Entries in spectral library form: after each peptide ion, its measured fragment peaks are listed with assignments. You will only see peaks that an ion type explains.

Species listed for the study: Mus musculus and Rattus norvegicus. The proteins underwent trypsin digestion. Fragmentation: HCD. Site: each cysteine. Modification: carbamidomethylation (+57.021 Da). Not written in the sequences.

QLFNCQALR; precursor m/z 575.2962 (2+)
[
101.071 <14.97> "a1"
120.081 <86.13> "F immonium"
133.043 <4.94> "C(cam) immonium"
158.092 <5.57> "y1-NH3"
175.119 <43.90> "y1"
214.155 <43.90> "a2"
224.139 <24.43> "b2-H2O"
225.123 <5.14> "b2-NH3"
242.149 <16.99> "b2"
262.118 <9.36> "internal-FN"
271.176 <3.13> "y2-NH3"
275.078 <2.71> "internal-NC"
288.202 <14.49> "y2"
359.239 <17.94> "y3"
371.205 <5.53> "b3-H2O"
372.193 <4.73> "b3-NH3"
389.217 <3.64> "b3"
470.271 <3.77> "y4-NH3"
485.251 <2.71> "b4-H2O"
486.238 <3.62> "b4-NH3"
487.298 <17.83> "y4"
566.289 <71.88> "p-H2O++"
630.302 <4.36> "y5-NH3"
646.259 <3.30> "b5-NH3"
647.328 <35.50> "y5"
744.343 <12.63> "y6-NH3"
761.370 <58.59> "y6"
844.378 <3.84> "b7-H2O"
891.409 <8.77> "y7-NH3"
908.438 <100.00> "y7"
1021.523 <9.26> "y8"
]
Certainty: very high

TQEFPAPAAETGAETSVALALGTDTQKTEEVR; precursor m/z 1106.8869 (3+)
[
141.102 <9.28> "internal-PA-CO"
169.097 <16.32> "internal-PA"
175.119 <14.05> "y1"
202.118 <4.66> "y3++"
213.086 <9.40> "b2-NH3"
230.113 <91.29> "b2"
258.108 <4.24> "internal-QE"
274.187 <8.88> "y2"
277.118 <5.54> "internal-EF"
337.185 <7.20> "internal-PAPA"
341.142 <5.24> "b3-H2O"
342.130 <10.11> "b3-NH3"
359.155 <100.00> "b3"
369.179 <6.71> "internal-PAAE"
405.178 <6.57> "internal-QEF"
470.220 <5.18> "internal-PAAET"
478.228 <17.32> "a4"
489.196 <5.26> "b4-NH3"
506.223 <24.92> "b4"
507.217 <5.02> "b4 13C"
633.316 <8.13> "y5"
656.308 <8.81> "b6-H2O"
674.308 <9.48> "b6"
990.519 <10.87> "y8"
1139.073 <13.53> "y22++"
1203.604 <7.59> "y23++"
1204.102 <13.01> "y23++ 13C"
1263.610 <26.20> "y11"
1314.649 <8.44> "y26-NH3++"
1323.166 <23.66> "y26++"
1376.686 <12.43> "y12"
1377.697 <19.59> "y12 13C"
1398.693 <11.16> "y28-NH3++"
1407.210 <27.30> "y28++"
1447.736 <13.50> "y13"
1560.819 <6.38> "y14"
1631.854 <9.98> "y15"
1632.846 <12.95> "y15 13C"
]
Certainty: very high